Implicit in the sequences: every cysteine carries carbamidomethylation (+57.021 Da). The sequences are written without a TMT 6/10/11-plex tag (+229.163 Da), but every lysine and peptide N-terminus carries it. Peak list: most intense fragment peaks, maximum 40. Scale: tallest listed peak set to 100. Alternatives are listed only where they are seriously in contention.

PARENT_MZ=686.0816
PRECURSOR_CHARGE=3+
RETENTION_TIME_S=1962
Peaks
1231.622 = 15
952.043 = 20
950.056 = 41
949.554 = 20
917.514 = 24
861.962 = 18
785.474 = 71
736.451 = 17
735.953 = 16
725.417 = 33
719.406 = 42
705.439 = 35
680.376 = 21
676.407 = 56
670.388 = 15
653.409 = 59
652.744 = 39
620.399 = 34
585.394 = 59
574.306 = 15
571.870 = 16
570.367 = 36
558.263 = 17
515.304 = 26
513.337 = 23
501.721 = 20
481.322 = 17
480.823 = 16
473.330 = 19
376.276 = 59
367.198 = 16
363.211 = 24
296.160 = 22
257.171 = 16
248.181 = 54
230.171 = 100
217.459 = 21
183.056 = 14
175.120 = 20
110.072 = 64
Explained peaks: y1 +K = 376.28 | y4 +TVE = 705.44 | y6 +PD = 917.51 | y9(2+) +PVK = 735.95 | b6(2+) = 570.37 | b8(2+) +PD = 676.41 | tag ion = 230.17 | y9(2+) iso1 = 736.45
Possible peptides:
- ENLPVKPDTVEK 90%
Modified residues: only the fixed ones
Formula: C84[13C]12H161N18[15N]3O27
Calculated mass: 2055.2184 Da
Error: +2.2 ppm
Neutral mass: 2055.223 Da
Order not fixed by the main ion series: E1-L3, P4-K6, P7-D8, T9-E11

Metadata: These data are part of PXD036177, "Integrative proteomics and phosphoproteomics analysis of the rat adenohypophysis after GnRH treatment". The sample comes from Rattus norvegicus. Sample details: material: adenohypophysis; multiplexed conditions: negative control and GnRH (gonadorelin) treated. The sample was digested using trypsin. Fragmentation was carried out by HCD, with Q Exactive HF as the instrument.